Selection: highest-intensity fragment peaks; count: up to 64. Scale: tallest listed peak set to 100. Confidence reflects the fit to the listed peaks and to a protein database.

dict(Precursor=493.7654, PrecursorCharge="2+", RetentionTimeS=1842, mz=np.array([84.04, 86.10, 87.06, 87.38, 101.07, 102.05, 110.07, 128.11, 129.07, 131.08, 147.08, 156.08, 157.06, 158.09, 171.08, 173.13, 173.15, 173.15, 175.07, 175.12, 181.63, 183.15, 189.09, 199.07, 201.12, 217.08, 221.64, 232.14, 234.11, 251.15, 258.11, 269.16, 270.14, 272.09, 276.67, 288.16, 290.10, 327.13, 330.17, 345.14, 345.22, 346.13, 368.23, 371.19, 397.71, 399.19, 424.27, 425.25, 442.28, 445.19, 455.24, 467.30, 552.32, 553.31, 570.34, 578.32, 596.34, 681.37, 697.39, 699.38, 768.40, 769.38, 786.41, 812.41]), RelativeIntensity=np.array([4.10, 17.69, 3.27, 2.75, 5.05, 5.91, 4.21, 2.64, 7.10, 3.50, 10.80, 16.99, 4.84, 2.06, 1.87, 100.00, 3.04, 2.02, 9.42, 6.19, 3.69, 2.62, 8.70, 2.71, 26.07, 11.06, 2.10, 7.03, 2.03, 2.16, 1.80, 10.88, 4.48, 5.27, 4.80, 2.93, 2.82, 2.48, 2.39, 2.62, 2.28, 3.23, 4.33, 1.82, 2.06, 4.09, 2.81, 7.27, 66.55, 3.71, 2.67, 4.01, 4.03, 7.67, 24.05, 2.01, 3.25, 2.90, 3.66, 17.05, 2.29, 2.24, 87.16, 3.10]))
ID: SLSEQPLGR - fairly confident, 95%
Error: -3.0 ppm | Matched intensity: 75% | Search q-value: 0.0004 | Observed mass: 985.516 Da | Peptide ends: one end was not made by the enzyme
Fragment ions:
84.04 → immonium E-18
86.10 → immonium L/I
101.07 → immonium Q
102.05 → immonium E
158.09 → y1-17
173.13 → a2
175.12 → y1
189.09 → int. SE-28
199.07 → int. SE-18
201.12 → b2
217.08 → int. SE
221.64 → y4^2
232.14 → y2
258.11 → int. EQ
270.14 → b3-18
288.16 → b3
330.17 → int. LSE
345.14 → int. SEQ
345.22 → y3
399.19 → b4-18
424.27 → y4-18
425.25 → y4-17
442.28 → y4
553.31 → y5-17
570.34 → y5
681.37 → y6-18
699.38 → y6
768.40 → y7-18
769.38 → y7-17
786.41 → y7
812.41 → b8

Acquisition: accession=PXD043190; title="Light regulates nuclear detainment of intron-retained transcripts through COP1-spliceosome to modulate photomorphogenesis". Organism(s): Arabidopsis thaliana. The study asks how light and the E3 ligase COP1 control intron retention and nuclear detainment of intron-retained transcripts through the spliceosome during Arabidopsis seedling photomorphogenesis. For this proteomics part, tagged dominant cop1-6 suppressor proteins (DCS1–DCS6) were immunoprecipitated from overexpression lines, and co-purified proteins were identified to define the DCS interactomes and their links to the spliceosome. Experimental condition: genotype: DCS2 overexpression (YFP tag); treatment: immunoprecipitation bait DCS2 (YFP tag). The proteins were cleaved with trypsin. The measurements used Orbitrap Fusion as the mass spectrometer and HCD for fragmentation.